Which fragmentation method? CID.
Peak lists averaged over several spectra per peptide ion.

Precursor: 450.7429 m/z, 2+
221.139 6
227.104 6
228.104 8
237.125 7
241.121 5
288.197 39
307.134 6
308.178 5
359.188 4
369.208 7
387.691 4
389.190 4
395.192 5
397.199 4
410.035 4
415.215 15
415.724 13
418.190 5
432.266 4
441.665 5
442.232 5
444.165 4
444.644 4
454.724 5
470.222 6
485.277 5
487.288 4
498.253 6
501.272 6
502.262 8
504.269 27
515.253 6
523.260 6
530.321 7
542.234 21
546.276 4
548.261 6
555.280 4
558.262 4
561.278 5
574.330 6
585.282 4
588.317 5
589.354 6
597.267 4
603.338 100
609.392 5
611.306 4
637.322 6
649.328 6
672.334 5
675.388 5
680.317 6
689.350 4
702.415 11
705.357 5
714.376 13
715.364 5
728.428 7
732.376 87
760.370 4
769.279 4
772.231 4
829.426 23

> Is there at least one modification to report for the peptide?
Nope.

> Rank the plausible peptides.
1. APEVTDIR, probability 99%

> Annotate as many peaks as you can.
288.20 y2
504.27 y4
603.34 y5
732.38 y6
829.43 y7
415.22 y7^2+
397.20 b4
498.25 b5
714.38 y6-H2O
715.36 y6-NH3
369.21 a4
442.23 p-NH3^2+
542.23 int(PEVTD)
415.72 y7^2+ M+1

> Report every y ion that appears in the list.
y2, y4, y5, y6 and y7.

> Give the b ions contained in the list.
b4 and b5.